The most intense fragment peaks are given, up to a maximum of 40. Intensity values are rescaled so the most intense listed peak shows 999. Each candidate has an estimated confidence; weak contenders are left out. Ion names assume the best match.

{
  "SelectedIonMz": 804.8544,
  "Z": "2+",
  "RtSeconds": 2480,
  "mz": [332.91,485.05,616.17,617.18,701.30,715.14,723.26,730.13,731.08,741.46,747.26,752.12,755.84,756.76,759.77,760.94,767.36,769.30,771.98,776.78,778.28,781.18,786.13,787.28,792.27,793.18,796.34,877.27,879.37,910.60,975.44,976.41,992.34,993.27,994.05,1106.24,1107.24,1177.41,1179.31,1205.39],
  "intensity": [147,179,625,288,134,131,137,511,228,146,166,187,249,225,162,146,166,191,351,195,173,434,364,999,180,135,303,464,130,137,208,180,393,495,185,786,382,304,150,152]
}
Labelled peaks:
485.05: b6-H2O
616.17: y6
617.18: b7
715.14: b8-NH3
730.13: y7
731.08: y7+i
767.36: y15-H2O(2+)
877.27: y8
879.37: b9
992.34: y9
993.27: b10
1106.24: y10
1107.24: y10+i
1177.41: y11
1205.39: b12
Proposed peptides:
#1 GTVCAANDFNPDADAK	99%
Calculated monoisotopic mass: 1607.6886 Da; Intensity explained: 47%; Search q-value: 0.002; Neutral mass: 1607.694 Da

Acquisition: Cleaved with trypsin. Dissociation method: CID. Fragment masses are of low resolution, good to about 0.5 m/z.